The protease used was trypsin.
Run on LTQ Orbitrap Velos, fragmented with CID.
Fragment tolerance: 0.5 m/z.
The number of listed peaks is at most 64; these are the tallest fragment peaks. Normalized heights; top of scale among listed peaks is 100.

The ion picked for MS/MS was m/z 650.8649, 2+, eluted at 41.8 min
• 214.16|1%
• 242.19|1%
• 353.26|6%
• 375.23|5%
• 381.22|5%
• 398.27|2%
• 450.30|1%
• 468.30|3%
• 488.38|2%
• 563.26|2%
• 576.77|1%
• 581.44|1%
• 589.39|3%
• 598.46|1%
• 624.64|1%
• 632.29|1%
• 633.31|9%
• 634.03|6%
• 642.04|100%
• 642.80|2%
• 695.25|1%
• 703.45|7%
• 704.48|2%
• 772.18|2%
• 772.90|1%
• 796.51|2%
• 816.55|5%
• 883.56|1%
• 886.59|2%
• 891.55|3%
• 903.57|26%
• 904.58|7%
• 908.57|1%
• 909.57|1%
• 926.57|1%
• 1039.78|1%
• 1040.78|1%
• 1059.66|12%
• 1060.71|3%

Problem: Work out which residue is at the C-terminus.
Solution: It is lysine (K).

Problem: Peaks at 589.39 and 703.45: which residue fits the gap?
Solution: For a gap of 114.06, the match is asparagine (N), with residue mass 114.04.

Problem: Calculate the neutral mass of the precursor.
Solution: 1299.715 Da, i.e. (m/z − 1.00728) × 2.

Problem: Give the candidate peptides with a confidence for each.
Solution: QIGVSLNTINNK
Probability correct: 99%

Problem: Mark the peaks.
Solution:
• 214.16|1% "?"
• 242.19|1% "?"
• 353.26|6% "?"
• 375.23|5% "y3"
• 381.22|5% "b4-17"
• 398.27|2% "?"
• 450.30|1% "?"
• 468.30|3% "b5-17"
• 488.38|2% "y4"
• 563.26|2% "?"
• 576.77|1% "?"
• 581.44|1% "?"
• 589.39|3% "y5"
• 598.46|1% "b6"
• 624.64|1% "?"
• 632.29|1% "?"
• 633.31|9% "?"
• 634.03|6% "?"
• 642.04|100% "p-18^2+"
• 642.80|2% "?"
• 695.25|1% "?"
• 703.45|7% "y6"
• 704.48|2% "y6 isotope"
• 772.18|2% "?"
• 772.90|1% "?"
• 796.51|2% "b8-17"
• 816.55|5% "y7"
• 883.56|1% "?"
• 886.59|2% "y8-17"
• 891.55|3% "?"
• 903.57|26% "y8"
• 904.58|7% "y8 isotope"
• 908.57|1% "?"
• 909.57|1% "?"
• 926.57|1% "b9"
• 1039.78|1% "?"
• 1040.78|1% "?"
• 1059.66|12% "y10"
• 1060.71|3% "y10 isotope"

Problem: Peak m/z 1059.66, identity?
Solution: The peak at m/z 1059.66 is the ion y10, which here means the last 10 residues (GVSLNTINNK), charge 1+.

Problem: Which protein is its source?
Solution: DUF6398 domain-containing protein (CD630_22580, Q185D3), residues 82 to 93.